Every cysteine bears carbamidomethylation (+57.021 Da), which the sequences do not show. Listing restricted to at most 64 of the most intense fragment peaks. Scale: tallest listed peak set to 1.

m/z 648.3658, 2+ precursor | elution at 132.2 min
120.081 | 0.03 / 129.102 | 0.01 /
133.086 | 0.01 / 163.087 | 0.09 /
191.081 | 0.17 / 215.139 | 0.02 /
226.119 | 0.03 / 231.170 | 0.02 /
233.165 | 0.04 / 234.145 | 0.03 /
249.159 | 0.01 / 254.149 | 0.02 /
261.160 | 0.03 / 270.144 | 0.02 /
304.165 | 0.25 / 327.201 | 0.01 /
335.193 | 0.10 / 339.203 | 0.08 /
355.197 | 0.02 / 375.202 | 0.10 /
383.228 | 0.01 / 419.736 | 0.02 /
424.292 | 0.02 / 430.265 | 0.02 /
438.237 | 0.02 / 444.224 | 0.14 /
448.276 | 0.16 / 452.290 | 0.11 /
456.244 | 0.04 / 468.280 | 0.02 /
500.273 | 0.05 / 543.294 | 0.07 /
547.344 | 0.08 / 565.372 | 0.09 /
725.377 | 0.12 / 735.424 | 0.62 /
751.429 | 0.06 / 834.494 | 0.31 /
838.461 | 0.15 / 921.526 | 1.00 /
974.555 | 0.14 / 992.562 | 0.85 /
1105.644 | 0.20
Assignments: 234.145 (y2); 335.193 (y3); 448.276 (y4); 547.344 (y5); 735.424 (y7); 834.494 (y8); 921.526 (y9); 992.562 (y10); 1105.644 (y11); 191.081 (b1); 304.165 (b2); 375.202 (b3); 129.102 (y1-H2O); 430.265 (y4-H2O); 974.555 (y10-H2O); 444.224 (b4-H2O); 543.294 (b5-H2O); 163.087 (a1); 215.139 (int LT); 120.081 (imm(F))
Rank 1: [Carbamyl]-FLASVSTVLTSK
Chance of being right: 0.85
PTMs: carbamylation on the N-terminus
Share of listed intensity explained: 81%
Cleavages seen: 9 of 11
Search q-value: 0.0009
Protein: Hemoglobin subunit alpha (HBA1, P69905)
Protein positions: 129-140
Observed mass: 1294.717 Da

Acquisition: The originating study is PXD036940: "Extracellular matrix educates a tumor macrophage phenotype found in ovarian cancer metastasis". Organism(s): Homo sapiens. Recorded for this sample: clinical group: ovarian cancer metastasis; extract: ECM enrichment, urea solubilization, trypsin digest. Enzymatic digestion was performed using trypsin. Run on Q Exactive.